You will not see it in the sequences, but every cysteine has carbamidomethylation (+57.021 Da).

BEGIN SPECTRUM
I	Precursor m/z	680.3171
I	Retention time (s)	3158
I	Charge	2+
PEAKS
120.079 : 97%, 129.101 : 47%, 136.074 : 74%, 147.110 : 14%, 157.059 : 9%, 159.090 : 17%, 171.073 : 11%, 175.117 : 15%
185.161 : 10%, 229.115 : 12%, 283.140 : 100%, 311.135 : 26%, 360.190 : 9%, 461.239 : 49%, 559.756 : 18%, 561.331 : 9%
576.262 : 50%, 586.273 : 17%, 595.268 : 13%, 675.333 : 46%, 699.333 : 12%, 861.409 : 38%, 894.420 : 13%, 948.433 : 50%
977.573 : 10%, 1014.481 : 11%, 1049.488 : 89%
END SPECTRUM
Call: FYTSWVDTANR (secure, 99%)
Chemical formula: C62H86N16O19; Calculated monoisotopic mass: 1358.6255 Da; Explained intensity: 76%; Observed mass: 1358.620 Da; Order not shown by the fragments: F1-Y2, A9-N10
Ions assigned:
175.12 y1
360.19 y3
461.24 y4
576.26 y5
675.33 y6
861.41 y7
948.43 y8
1049.49 y9
311.14 b2
283.14 a2
120.08 imm F
136.07 imm Y
159.09 imm W

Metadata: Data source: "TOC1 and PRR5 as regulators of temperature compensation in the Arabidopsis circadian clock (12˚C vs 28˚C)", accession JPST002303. Source organism: Arabidopsis thaliana. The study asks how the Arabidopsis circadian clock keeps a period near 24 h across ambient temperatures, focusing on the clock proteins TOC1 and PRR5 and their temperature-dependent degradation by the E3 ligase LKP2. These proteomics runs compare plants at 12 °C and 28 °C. The proteins underwent trypsin digestion. Instrument: Orbitrap Exploris 480; fragmentation: HCD.